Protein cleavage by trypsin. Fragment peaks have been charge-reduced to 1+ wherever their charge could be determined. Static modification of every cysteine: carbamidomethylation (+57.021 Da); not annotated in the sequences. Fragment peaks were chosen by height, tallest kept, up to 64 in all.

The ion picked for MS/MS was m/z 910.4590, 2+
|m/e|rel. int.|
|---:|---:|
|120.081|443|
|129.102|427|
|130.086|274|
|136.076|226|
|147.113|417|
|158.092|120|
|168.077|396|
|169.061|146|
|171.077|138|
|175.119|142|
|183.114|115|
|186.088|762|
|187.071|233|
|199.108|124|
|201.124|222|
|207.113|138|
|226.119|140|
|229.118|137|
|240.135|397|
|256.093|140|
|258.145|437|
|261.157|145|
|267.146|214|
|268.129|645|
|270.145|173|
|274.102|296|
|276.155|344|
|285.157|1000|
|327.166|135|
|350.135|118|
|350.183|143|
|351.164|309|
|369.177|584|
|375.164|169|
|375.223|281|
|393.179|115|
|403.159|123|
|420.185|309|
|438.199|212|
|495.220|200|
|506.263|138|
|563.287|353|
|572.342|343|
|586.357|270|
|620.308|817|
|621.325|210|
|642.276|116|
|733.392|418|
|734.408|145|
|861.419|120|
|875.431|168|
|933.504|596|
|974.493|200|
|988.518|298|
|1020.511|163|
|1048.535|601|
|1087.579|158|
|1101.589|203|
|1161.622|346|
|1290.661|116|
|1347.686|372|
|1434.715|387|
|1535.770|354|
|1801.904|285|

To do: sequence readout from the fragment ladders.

Precursor: m/z 910.4590; charge: 2+; neutral mass: 1818.903 Da.

y series (read from the C-terminus; start 19.018, water plus a proton):
y1 147.113: +128.095 = K
y2 276.155: +129.042 = E
y3 375.223: +99.068 = V
y4 506.263: +131.040 = M
y5 563.287: +57.024 = G
y6 620.308: +57.021 = G
y7 733.392: +113.084 = L/I
y9 933.504: +200.112 = possibly L/I + S, or T + V (order not shown)
y10 1048.535: +115.031 = D
y11 1161.622: +113.087 = L/I
y12 1290.661: +129.039 = E
y13 1347.686: +57.025 = G
y14 1434.715: +87.029 = S
y15 1535.770: +101.055 = T
From the final y ion to the whole peptide (MH+): 284.14 = possibly F + H, or Q + R (order not shown)

From a start of one proton (1.007), the b ions read from the N-terminal end:
b2 186.088: +185.081 = possibly A + N, or G + Q (order not shown)
b3 285.157: +99.069 = V

Partial sequence: <gap 185.081>VTSGELD<gap 200.112>LGGMVEK. Leu and Ile weigh the same, so both are written L.

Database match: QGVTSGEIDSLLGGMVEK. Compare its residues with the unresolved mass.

The gap of 185.081 is QG, calculated 185.080.
The gap of 200.112 is SL, calculated 200.116.
Its calculated mass is 1818.903 Da, and the precursor gives 1818.903.

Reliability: 0.99
Fragment assignments: 285.157 [b3]; 620.308 [y6]; 186.088 [b2]; 268.129 [b3-NH3]; 1048.535 [y10]; 933.504 [y9]; 369.177 [b4-NH3]; 258.145 [y2-H2O]; 129.102 [y1-H2O]; 733.392 [y7]; 147.113 [y1]; 168.077 [b2-H2O]; 1434.715 [y14]; 1347.686 [y13]; 1535.770 [y15]; 563.287 [y5]; 1161.622 [y11]; 276.155 [y2]; 274.102 [SGE internal]; 375.223 [y3]; 130.086 [y1-NH3]; 187.071 [GE internal]; 201.124 [VT internal]; 267.146 [b3-H2O]; 169.061 [b2-NH3]; 256.093 [SGE-H2O internal]; 506.263 [y4]; 229.118 [ID internal]; 158.092 [a2]; 642.276 [b7-NH3]; 1290.661 [y12]; 183.114 [VT-H2O internal]